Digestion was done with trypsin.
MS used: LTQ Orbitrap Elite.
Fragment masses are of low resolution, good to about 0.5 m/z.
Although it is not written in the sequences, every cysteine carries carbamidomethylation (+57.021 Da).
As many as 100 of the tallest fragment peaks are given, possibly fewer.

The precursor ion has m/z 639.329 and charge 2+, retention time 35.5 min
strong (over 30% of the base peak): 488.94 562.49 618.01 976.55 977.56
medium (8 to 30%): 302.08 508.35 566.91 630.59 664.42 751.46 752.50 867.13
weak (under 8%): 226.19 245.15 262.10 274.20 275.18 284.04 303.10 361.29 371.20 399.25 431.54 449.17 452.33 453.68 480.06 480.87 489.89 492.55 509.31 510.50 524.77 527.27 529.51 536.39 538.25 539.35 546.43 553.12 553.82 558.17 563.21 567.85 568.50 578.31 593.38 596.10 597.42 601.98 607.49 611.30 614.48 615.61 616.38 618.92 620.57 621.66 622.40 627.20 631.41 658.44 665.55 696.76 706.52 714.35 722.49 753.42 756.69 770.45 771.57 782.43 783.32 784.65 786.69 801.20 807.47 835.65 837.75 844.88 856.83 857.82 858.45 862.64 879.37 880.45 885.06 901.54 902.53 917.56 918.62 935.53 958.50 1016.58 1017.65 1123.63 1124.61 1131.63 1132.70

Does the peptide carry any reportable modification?
None.

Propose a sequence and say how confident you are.
  GPFPQSGVFVDK: 99%

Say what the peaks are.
{"262.10": "y2", "274.20": "a3", "302.08": "b3", "361.29": "y3", "371.20": "a4", "488.94": "y9++", "508.35": "y4", "527.27": "b5", "562.49": "y10++", "630.59": "prec-H2O++", "664.42": "y6", "665.55": "y6 13C", "751.46": "y7", "752.50": "y7 13C", "770.45": "b8", "771.57": "b8 13C", "917.56": "b9", "918.62": "b9 13C", "976.55": "y9", "977.56": "y9 13C", "1016.58": "b10", "1017.65": "b10 13C", "1123.63": "y10", "1124.61": "y10 13C", "1131.63": "b11", "1132.70": "b11 13C"}

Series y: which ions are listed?
y2, y3, y4, y6, y7, y9 and y10.